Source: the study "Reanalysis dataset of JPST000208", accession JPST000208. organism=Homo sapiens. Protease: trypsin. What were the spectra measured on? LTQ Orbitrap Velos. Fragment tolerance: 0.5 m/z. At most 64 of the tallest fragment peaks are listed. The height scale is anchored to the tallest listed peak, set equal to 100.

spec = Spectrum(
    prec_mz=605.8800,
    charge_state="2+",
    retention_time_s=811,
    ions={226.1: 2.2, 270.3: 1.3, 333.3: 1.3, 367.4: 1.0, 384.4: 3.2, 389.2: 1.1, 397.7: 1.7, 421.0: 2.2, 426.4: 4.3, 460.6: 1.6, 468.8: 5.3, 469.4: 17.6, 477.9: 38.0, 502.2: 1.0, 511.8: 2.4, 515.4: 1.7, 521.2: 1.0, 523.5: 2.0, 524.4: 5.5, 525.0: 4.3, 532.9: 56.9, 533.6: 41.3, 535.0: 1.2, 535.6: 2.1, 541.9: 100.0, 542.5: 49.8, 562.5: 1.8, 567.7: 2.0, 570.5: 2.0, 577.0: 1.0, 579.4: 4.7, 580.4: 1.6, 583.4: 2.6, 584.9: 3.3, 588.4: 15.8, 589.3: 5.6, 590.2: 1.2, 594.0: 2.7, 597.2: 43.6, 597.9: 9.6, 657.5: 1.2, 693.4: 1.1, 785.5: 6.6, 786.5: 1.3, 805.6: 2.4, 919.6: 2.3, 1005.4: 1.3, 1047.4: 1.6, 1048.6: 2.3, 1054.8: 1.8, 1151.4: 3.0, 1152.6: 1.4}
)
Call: RIRPWINKK
Match probability: 99%
Mods: none; Mass error: -0.3 ppm; Intensity explained: 25%; Cleavages seen: 2 of 8; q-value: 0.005; Species: Homo sapiens; Observed mass: 1209.745 Da; Residues whose order the peaks leave open: R1-R3, P4-K8
Peak annotations:
785.5 → y6
426.4 → b3
532.9 → b8^2
805.6 → b6-NH3
919.6 → b7-NH3
597.2 → prec-H2O^2
786.5 → y6 iso1